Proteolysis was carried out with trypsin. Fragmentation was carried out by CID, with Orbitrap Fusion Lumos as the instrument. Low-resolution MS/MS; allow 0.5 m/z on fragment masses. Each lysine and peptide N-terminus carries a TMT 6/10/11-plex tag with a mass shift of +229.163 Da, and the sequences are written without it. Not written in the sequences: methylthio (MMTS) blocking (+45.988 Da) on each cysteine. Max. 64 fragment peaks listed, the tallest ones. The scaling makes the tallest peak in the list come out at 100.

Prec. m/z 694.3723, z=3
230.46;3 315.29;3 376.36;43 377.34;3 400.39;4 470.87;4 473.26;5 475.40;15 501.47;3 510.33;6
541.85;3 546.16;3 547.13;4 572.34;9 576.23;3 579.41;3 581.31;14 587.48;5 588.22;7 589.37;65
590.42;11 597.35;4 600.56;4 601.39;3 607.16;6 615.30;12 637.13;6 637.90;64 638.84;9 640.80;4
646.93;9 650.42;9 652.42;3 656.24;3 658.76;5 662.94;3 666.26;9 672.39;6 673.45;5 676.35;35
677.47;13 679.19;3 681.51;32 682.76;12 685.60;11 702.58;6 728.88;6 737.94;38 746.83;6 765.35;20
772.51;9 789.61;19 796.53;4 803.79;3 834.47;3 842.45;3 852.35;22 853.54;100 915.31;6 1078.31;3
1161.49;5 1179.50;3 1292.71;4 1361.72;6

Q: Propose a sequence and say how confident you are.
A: EGCTVSPETISLNVK [0.99]

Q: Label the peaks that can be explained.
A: y1 376.36 | y1 M+1 377.34 | y2 or b7++ 475.40 | b3-H2O 547.13 | y3-NH3 572.34 | b9-H2O++ 581.31 | y3 589.37 | y9++ 615.30 | b10-H2O++ 637.90 | b10++ 646.93 | b4 666.26 | b11-H2O++ 681.51 | y4 702.58 | b12-H2O++ 737.94 | b12++ 746.83 | b5 765.35 | y5-NH3 772.51 | y5 789.61 | b13++ 803.79 | b6-H2O 834.47 | b6 852.35 | b14++ 853.54 | b9-H2O 1161.49 | b9 1179.50 | b10 1292.71 | b11-H2O 1361.72

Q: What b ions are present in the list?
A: b4, b5, b6, b9, b10, b12, b13 and b14.

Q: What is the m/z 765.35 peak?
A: m/z 765.35, ion b5, the first 5 residues (EGCTV), charge 1+.